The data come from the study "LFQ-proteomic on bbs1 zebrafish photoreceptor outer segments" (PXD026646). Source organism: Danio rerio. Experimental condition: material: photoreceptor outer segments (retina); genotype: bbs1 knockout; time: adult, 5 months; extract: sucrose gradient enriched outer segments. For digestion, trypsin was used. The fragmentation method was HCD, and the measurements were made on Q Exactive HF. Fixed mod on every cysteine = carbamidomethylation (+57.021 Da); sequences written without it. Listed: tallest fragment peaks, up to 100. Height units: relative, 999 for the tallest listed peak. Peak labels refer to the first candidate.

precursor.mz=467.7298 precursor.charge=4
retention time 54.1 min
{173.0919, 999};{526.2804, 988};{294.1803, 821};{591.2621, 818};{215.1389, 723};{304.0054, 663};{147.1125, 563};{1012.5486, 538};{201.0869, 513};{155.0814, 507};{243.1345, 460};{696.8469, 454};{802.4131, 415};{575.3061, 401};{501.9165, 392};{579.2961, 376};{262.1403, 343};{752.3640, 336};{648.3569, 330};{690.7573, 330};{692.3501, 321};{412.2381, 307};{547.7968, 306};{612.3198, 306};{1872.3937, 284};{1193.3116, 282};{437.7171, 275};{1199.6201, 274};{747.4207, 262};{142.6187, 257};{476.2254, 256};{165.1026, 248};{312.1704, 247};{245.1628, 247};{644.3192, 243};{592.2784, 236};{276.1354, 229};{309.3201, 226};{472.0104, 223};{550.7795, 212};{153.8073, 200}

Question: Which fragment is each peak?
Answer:
- y(1), 147.1125
- y(2), 294.1803
- y(6), 802.4131
- y(8), 1012.5486
- y(9)++, 575.3061
- y(11)++, 696.8469
- b(2), 201.0869
- y(12)-NH3++, 752.3640
- a(2), 173.0919

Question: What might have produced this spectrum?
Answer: AEFQNEHPIHELEFK
Chance of being right: 99%

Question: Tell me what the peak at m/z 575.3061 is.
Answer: m/z 575.3061 is labelled y(9)++, which refers to the last 9 residues (HPIHELEFK), charge 2+.